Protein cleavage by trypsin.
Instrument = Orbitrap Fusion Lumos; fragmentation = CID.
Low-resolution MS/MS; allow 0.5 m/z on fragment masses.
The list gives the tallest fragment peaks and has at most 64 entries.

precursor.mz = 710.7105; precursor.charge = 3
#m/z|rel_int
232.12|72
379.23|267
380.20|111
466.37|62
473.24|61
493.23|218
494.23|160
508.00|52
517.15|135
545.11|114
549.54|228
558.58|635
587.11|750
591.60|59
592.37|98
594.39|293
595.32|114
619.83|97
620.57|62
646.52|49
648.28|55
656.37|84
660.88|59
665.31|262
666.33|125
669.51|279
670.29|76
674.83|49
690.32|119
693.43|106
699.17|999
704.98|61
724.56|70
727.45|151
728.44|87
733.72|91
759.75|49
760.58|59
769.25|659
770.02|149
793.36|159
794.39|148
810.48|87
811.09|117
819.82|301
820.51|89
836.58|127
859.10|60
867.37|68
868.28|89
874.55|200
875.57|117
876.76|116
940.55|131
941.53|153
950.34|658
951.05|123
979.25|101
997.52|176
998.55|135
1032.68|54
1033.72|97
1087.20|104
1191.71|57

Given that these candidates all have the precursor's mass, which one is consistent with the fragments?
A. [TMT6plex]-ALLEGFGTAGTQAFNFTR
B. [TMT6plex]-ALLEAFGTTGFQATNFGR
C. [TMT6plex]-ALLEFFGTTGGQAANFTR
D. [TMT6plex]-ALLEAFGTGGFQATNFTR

It is B, [TMT6plex]-ALLEAFGTTGFQATNFGR.

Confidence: very strong
Annotated peaks:
- 232.12: y2
- 379.23: y3
- 493.23: y4
- 594.39: y5
- 665.31: y6
- 793.36: y7
- 940.55: y8
- 997.52: y9
- 859.10: y16^2
- 656.37: b4
- 727.45: b5
- 874.55: b6
- 466.37: b7^2
- 1032.68: b8
- 669.51: b11^2
- 733.72: b12^2
- 769.25: b13^2
- 819.82: b14^2
- 950.34: b16^2
- 648.28: y6-NH3
- 619.83: y12-H2O^2
- 693.43: y13-H2O^2
- 558.58: b9-H2O^2
- 587.11: b10-H2O^2
- 724.56: b12-H2O^2
- 810.48: b14-H2O^2
- 704.98: precursor-H2O^3
- 595.32: y5 M+1
- 666.33: y6 M+1
- 728.44: b5 M+1
- 875.57: b6 M+1
- 998.55: y9 M+1